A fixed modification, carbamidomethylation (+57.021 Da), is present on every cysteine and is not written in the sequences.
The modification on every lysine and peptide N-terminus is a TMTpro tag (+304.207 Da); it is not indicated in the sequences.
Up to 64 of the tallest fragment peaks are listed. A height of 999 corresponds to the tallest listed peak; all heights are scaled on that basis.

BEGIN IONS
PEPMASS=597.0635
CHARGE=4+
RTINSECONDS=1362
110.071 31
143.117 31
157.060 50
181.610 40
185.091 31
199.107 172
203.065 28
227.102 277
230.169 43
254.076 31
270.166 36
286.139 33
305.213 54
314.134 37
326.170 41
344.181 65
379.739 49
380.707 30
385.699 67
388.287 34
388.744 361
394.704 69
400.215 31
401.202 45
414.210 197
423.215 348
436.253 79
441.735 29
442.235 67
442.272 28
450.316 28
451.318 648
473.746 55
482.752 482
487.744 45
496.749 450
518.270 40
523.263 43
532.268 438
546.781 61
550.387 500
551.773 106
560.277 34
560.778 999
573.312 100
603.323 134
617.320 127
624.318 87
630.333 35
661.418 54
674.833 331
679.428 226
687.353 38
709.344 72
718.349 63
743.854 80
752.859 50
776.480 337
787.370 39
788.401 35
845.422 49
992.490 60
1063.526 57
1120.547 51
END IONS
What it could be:
  MHGGTGFAGIDSSSPEVK: 99%
Calculated monoisotopic mass: 2384.2291 Da; Mass error: -1.8 ppm; Share of listed intensity explained: 82%; Bonds covered: 16 of 17; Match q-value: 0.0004; Observed mass: 2384.225 Da; Cleavage: one end was not made by the enzyme
Fragment assignments: 110.071 (imm H) | 185.091 (int SP) | 199.107 (int PE-CO) | 203.065 (int DS) | 227.102 (int PE) | 286.139 (int GID) | 305.213 (tag ion) | 314.134 (int SPE) | 326.170 (int PEV) | 344.181 (b4²⁺) | 379.739 (y4-H2O²⁺) | 385.699 (b5-H2O²⁺) | 388.744 (y4²⁺) | 394.704 (b5²⁺) | 414.210 (b6-H2O²⁺) | 423.215 (b6²⁺) | 436.253 (b1) | 451.318 (y1) | 487.744 (b7-H2O²⁺) | 496.749 (b7²⁺) | 523.263 (b8-H2O²⁺) | 532.268 (b8²⁺) | 550.387 (y2) | 551.773 (b9-H2O²⁺) | 560.778 (b9²⁺) | 573.312 (b2) | 617.320 (b10²⁺) | 630.333 (b3) | 661.418 (y3-H2O) | 674.833 (b11²⁺) | 679.428 (y3) | 687.353 (b4) | 709.344 (b12-H2O²⁺) | 718.349 (b12²⁺) | 752.859 (b13-H2O²⁺) | 776.480 (y4) | 788.401 (b5) | 845.422 (b6) | 992.490 (b7) | 1063.526 (b8) | 1120.547 (b9)

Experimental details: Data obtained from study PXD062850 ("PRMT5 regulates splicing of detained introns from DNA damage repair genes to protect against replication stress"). Origin (species): Homo sapiens. Sample details: material: Merkel cell carcinoma cells. Cleavage enzyme: trypsin. Measured on Orbitrap Eclipse (HCD).